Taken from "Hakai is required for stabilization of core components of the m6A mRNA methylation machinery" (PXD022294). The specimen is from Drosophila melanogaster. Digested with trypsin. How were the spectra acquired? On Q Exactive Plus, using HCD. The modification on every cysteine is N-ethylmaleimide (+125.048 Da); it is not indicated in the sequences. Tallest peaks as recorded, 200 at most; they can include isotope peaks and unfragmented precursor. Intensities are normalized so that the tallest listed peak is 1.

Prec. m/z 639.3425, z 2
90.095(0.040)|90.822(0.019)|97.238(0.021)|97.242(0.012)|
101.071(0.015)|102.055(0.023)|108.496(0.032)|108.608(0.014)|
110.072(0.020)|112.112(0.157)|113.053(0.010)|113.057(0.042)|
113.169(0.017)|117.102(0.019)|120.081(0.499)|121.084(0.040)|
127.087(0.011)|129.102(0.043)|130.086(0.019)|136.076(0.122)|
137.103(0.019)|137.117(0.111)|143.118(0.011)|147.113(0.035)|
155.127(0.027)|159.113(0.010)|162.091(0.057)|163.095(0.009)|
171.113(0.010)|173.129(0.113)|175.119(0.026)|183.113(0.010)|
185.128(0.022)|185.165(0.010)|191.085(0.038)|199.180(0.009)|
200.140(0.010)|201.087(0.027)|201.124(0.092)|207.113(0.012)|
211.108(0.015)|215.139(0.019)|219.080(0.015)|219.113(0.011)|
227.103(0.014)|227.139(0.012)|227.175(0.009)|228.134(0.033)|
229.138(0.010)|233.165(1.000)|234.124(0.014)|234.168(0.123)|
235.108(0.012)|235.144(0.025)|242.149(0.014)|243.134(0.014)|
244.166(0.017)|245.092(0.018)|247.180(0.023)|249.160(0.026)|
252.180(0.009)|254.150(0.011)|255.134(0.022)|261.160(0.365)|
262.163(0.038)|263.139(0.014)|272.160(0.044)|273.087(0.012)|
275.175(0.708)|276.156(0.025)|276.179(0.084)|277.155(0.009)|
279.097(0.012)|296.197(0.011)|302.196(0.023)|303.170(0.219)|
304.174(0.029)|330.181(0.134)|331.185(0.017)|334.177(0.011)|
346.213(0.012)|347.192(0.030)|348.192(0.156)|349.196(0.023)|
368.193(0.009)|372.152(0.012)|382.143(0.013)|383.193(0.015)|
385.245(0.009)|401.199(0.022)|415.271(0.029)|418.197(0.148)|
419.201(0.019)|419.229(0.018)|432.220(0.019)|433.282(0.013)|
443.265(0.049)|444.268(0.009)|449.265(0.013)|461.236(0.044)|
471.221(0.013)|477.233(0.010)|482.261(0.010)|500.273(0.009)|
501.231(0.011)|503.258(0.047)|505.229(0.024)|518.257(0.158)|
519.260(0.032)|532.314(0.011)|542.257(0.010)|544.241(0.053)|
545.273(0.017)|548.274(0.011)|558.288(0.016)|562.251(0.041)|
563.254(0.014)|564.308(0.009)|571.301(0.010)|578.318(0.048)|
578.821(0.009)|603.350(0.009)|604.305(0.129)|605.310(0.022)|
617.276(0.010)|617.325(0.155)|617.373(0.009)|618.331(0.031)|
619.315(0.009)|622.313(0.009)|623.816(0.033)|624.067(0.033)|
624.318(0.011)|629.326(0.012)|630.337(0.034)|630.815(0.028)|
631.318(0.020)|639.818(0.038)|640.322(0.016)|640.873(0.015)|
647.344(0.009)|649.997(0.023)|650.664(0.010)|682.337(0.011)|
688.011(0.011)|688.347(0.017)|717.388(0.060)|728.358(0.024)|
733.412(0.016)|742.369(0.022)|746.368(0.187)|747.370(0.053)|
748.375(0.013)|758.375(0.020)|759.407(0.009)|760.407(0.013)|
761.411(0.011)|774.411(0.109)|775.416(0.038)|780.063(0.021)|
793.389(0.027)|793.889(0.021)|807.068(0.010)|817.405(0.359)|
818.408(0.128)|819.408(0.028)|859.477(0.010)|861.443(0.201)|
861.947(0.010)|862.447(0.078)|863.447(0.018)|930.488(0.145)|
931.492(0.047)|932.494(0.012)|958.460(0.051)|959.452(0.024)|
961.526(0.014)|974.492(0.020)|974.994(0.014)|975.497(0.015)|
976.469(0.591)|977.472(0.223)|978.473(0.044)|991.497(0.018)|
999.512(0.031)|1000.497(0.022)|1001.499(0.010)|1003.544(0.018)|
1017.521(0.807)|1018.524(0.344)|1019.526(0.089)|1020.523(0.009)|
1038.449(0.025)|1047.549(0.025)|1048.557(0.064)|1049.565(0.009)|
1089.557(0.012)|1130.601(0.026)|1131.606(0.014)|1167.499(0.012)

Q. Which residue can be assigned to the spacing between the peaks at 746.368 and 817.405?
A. A gap of 71.037 fits alanine (A), residue mass 71.037.

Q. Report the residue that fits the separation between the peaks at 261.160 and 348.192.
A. The spacing of 87.032 matches serine (S), whose residue mass is 87.032.

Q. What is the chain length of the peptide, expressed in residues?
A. Number of residues: 12.

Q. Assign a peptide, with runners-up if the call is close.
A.
1. FISLAEVGNAEK (0.99)

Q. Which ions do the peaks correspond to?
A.
E immonium: 102.055
F immonium: 120.081
F immonium isotope: 121.084
y1-18: 129.102
y1-17: 130.086
y1: 147.113
internal-IS-28: 173.129
internal-IS-18: 183.113
internal-LA: 185.128
internal-AE: 201.087
internal-IS: 201.124
a2: 233.165
a2 isotope: 234.168
internal-SLA-18: 254.150
b2: 261.160
b2 isotope: 262.163
internal-SLA: 272.160
y2: 276.156
b3-18: 330.181
b3-18 isotope: 331.185
y3: 347.192
b3: 348.192
b3 isotope: 349.196
internal-GNAE: 372.152
internal-ISLA: 385.245
b4-18: 443.265
b4-18 isotope: 444.268
y4: 461.236
y5-17: 501.231
y5: 518.257
y5 isotope: 519.260
b5: 532.314
y6: 617.325
y6 isotope: 618.331
parent-18^2: 630.337
y7-18: 728.358
y7: 746.368
y7 isotope: 747.370
y7 2nd isotope: 748.375
y8: 817.405
y8 isotope: 818.408
y8 2nd isotope: 819.408
y9: 930.488
y9 isotope: 931.492
y9 2nd isotope: 932.494
y10-18: 999.512
y10-17: 1000.497
y10-17 isotope: 1001.499
y10: 1017.521
y10 isotope: 1018.524
y10 2nd isotope: 1019.526
y10 3rd isotope: 1020.523
y11: 1130.601
y11 isotope: 1131.606